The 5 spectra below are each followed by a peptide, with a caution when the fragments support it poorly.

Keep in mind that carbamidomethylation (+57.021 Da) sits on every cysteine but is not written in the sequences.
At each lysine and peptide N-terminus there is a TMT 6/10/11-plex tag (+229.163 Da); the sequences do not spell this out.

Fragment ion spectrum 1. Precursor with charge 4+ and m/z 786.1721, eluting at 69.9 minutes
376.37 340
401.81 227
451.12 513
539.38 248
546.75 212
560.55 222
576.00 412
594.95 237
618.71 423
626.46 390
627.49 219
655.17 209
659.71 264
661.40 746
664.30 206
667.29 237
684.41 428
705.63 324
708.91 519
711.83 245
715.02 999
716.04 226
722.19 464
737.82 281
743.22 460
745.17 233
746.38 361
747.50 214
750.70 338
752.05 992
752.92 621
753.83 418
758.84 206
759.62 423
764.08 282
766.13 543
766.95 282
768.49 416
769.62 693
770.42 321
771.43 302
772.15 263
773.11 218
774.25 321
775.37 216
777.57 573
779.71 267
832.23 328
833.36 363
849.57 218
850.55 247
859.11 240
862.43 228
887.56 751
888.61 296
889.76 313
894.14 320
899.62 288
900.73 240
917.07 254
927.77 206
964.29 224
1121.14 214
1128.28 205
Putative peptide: KITVPGNFQGHSGAQCITCSYK via the M+1 peak (probable)
Explained intensity: 19%
Cleavages seen: 9 of 21
Peaks accounted for: 376.37 y1, 539.38 y2, 626.46 y3, 887.56 y5, 849.57 y13²⁺, 1121.14 y18²⁺, 451.12 b4²⁺, 594.95 b13³⁺, 618.71 b14³⁺, 661.40 b15³⁺, 888.61 y5+i

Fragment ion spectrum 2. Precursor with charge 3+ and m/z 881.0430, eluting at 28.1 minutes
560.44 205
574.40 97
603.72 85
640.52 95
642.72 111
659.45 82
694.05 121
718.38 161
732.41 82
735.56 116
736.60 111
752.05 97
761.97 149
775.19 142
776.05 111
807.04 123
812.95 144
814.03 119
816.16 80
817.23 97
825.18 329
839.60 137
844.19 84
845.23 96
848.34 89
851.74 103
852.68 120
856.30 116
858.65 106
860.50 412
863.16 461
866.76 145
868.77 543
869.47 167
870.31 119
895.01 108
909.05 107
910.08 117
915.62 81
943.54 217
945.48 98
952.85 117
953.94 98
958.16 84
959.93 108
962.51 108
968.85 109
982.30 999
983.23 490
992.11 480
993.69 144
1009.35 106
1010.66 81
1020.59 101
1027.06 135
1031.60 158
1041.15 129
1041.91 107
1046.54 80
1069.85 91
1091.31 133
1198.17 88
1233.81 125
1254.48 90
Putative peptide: GGGGGGYGSGGSSYGS[Formyl]GGGSYGSGGGGGGGR (outside chance) / GGGGGGYGSGGSSYGSGGGS[Formyl]YGSGGGGGGGR (outside chance)
Too few site-determining ions to place the modification firmly.
Peaks accounted for, taking the likeliest candidate: 574.40 y8, 718.38 y10, 1254.48 y16, 825.18 y20²⁺, 752.05 b16²⁺, 962.51 b21²⁺, 982.30 b22-H2O²⁺

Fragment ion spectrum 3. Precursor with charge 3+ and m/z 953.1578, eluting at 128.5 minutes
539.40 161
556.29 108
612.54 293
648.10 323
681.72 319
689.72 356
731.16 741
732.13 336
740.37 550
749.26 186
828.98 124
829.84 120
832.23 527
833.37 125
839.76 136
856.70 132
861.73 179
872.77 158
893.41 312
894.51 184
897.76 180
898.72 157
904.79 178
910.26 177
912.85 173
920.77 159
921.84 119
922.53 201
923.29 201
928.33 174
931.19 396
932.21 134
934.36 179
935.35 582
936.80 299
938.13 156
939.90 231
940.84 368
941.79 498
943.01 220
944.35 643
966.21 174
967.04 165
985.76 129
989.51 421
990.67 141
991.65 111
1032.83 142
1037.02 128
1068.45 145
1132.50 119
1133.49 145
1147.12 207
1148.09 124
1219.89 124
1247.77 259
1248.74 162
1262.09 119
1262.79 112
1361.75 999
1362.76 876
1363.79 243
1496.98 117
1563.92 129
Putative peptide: GHN[Deamidated]GWVTQIATTPQFPDMILSASR (uncertain)
Peaks accounted for: 989.51 y9, 1361.75 y12, 681.72 y12²⁺, 1563.92 y14, 539.40 b3, 612.54 b9²⁺, 648.10 b10²⁺, 749.26 b12²⁺, 861.73 b14²⁺, 935.35 b15²⁺, 1219.89 b20²⁺, 990.67 y9+i, 1362.76 y12+i

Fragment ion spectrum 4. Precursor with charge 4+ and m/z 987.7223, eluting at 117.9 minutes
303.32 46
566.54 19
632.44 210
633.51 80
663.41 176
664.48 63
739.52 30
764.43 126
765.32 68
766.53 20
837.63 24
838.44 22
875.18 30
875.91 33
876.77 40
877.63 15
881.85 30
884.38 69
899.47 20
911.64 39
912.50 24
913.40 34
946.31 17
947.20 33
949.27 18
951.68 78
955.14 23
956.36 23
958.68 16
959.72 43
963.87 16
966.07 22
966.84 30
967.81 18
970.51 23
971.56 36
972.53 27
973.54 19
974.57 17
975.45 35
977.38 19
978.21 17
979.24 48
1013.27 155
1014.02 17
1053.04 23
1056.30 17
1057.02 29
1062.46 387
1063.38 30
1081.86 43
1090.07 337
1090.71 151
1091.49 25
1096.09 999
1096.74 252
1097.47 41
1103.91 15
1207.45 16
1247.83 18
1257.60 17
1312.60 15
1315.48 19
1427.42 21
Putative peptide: unidentified

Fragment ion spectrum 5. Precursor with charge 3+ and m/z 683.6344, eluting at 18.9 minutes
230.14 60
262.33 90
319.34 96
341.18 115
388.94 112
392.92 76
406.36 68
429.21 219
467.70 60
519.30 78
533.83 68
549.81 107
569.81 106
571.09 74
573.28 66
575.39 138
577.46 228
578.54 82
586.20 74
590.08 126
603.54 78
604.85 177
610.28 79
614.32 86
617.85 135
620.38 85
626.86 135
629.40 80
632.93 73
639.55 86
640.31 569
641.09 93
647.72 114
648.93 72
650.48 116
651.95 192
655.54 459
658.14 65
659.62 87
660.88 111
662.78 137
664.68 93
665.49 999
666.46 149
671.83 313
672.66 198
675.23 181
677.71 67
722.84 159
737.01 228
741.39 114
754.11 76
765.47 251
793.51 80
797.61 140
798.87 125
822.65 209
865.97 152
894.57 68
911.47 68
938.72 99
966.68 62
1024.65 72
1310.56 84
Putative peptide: GGSGGSYGGGGS[Formyl]GGGYGGGSGSR (outside chance) / GGS[Formyl]GGSYGGGGSGGGYGGGSGSR (outside chance)
Too few site-determining ions to place the modification firmly.
Peaks accounted for, taking the likeliest candidate: 262.33 y2, 319.34 y3, 406.36 y4, 577.46 y7, 911.47 y11, 571.09 y14²⁺, 966.68 b10, 569.81 b12²⁺, 626.86 b14²⁺, 655.54 b15²⁺, 737.01 b16²⁺, 765.47 b17²⁺, 822.65 b19²⁺, 865.97 b20²⁺, 894.57 b21²⁺, 614.32 b6-H2O, 617.85 b14-H2O²⁺, 677.71 precursor-H2O³⁺, 578.54 y7+i

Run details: The sample analysed here came from Mus musculus. The study asks whether T cell inhibitory receptors (CTLA-4, LAG3, TIM3) reside in distinct intracellular vesicle populations. APEX2 proximity labelling of the vesicular lumen was performed in primary mouse CD8+ cytotoxic T cells expressing APEX2/GFP-tagged receptors, with biotinylated proteins enriched and quantified by TMT 6-plex against negative controls. Enzyme used for proteolysis: trypsin. Mass spectrometer: Orbitrap Fusion. Fragmentation method: CID. Fragment masses are of low resolution, good to about 0.5 m/z.